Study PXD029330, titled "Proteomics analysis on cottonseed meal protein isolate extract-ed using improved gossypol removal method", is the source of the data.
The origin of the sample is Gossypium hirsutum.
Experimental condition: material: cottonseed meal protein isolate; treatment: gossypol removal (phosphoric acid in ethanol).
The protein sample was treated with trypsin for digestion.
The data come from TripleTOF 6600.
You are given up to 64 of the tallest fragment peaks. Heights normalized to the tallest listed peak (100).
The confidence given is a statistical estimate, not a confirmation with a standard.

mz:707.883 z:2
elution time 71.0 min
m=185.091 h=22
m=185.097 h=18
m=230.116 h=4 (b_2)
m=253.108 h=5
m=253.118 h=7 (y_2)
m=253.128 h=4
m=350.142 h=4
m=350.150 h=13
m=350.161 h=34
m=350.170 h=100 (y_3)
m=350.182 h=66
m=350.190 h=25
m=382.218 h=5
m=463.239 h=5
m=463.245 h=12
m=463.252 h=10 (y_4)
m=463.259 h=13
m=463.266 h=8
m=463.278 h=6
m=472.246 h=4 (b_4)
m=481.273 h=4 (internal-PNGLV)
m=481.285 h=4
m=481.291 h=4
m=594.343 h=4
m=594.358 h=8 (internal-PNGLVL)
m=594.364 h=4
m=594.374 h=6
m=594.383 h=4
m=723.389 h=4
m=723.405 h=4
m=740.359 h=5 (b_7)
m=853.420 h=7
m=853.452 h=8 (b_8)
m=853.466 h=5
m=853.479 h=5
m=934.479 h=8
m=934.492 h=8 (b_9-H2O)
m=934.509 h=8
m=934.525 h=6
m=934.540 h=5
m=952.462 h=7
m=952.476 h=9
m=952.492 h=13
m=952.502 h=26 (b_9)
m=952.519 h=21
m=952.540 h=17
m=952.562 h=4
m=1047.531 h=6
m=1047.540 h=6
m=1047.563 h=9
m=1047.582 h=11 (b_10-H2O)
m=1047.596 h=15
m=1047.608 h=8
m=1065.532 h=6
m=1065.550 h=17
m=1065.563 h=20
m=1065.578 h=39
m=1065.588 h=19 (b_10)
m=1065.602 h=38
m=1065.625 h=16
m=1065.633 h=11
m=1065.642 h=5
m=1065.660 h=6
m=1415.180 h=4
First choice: QTIEPNGLVLPSF [fairly confident, 95%]
PTMs: none; Elemental formula: C65H103N15O20; Theoretical neutral mass: 1413.7504 Da; Cleavages seen: 7 of 12; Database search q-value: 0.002; Observed mass: 1413.751 Da; Specificity: one end was not made by the enzyme; Order not fixed by the main ion series: Q1-T2, I3-E4, P5-G7, S12-F13